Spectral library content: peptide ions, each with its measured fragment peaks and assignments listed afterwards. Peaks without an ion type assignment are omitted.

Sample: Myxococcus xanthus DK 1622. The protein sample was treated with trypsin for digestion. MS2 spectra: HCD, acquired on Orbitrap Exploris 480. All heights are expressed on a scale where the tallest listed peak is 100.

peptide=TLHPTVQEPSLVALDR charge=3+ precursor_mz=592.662
258.109: 10 (QE internal)
280.166: 12 (PTV-H2O internal)
290.148: 10 (y2)
298.177: 11 (PTV internal)
334.192: 8 (b3-H2O)
352.199: 45 (b3)
403.232: 24 (y3)
435.757: 68 (y8^2)
453.740: 7 (b8^2)
474.268: 100 (y4)
550.300: 14 (b5)
555.278: 11 (PTVQE internal)
573.336: 87 (y5)
631.359: 15 (b6-H2O)
649.369: 45 (b6)
686.422: 44 (y6)
772.905: 10 (y14-NH3^2)
773.451: 54 (y7)
777.424: 38 (b7)
870.504: 90 (y8)
878.474: 9 (a8)
906.468: 65 (b8)
999.542: 11 (y9)
1072.544: 19 (b10-H2O)
1073.533: 11 (b10-NH3)
1090.569: 13 (b10)
1203.644: 8 (b11)
Chance of being right: 99%

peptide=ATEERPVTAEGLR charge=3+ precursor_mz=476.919
284.125: 4 (b3-H2O)
345.228: 11 (y3)
456.255: 8 (y4-H2O)
470.918: 4 (precursor-H2O^3)
471.253: 7 (precursor-H2O^3+i)
474.268: 10 (y4)
499.793: 7 (y9^2)
545.305: 16 (y5)
555.793: 4 (y10-NH3^2)
564.313: 40 (y10^2)
569.274: 4 (b5-H2O)
619.828: 15 (y11-H2O^2)
628.834: 100 (y11^2)
646.352: 11 (y6)
670.352: 7 (y12-H2O^2)
679.358: 26 (y12^2)
783.408: 5 (b7)
Chance of being right: 99%

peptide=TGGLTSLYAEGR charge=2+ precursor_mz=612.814
301.187: 27 (a4)
311.172: 5 (b4-H2O)
329.183: 12 (b4)
361.184: 6 (y3)
402.233: 3 (a5)
412.221: 7 (b5-H2O)
430.232: 6 (b5)
432.220: 21 (y4)
524.770: 4 (y10-H2O^2)
553.282: 3 (y11-H2O^2)
595.284: 55 (y5)
603.812: 13 (precursor-H2O^2)
708.368: 28 (y6)
775.404: 3 (b8-H2O)
795.400: 71 (y7)
878.432: 4 (y8-H2O)
896.447: 100 (y8)
1009.535: 7 (y9)
1066.552: 11 (y10)
1123.578: 6 (y11)
Chance of being right: 99%

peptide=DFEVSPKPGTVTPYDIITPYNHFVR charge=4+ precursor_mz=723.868
261.125: 9 (PY internal)
263.103: 58 (b2)
279.098: 12 (YD internal)
313.189: 10 (SPK internal)
376.150: 44 (PYD internal)
392.144: 53 (b3)
404.231: 11 (y3-NH3)
461.239: 10 (VTPY internal)
466.741: 37 (y7^2)
489.237: 21 (PYDI internal)
491.211: 11 (b4)
517.266: 29 (y8^2)
545.616: 31 (y13^3)
573.803: 8 (y9^2)
574.305: 9 (y9^2+i)
602.317: 11 (PYDII internal)
630.349: 9 (y10^2)
672.358: 9 (y5)
687.862: 13 (y11^2)
801.425: 11 (y21^3)
817.920: 35 (y13^2)
835.433: 10 (y6)
859.436: 10 (y14-H2O^2)
868.451: 11 (y14^2)
877.468: 9 (y23^3)
932.475: 100 (y7)
1033.522: 75 (y8)
1045.549: 15 (y18^2)
1058.528: 7 (b10)
1146.608: 34 (y9)
1157.588: 11 (b11)
1258.646: 10 (b12)
1374.717: 10 (y11)
Chance of being right: 99%

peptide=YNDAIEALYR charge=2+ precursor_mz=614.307
250.119: 5 (a2)
261.089: 21 (b2-NH3)
278.116: 100 (b2)
301.114: 9 (NDA internal)
338.182: 11 (y2)
376.114: 11 (b3-NH3)
393.141: 29 (b3)
447.153: 10 (b4-NH3)
451.269: 7 (y3)
464.177: 12 (b4)
522.305: 26 (y4)
651.347: 66 (y5)
764.430: 51 (y6)
835.467: 28 (y7)
950.497: 56 (y8)
1064.542: 20 (y9)
Chance of being right: 90%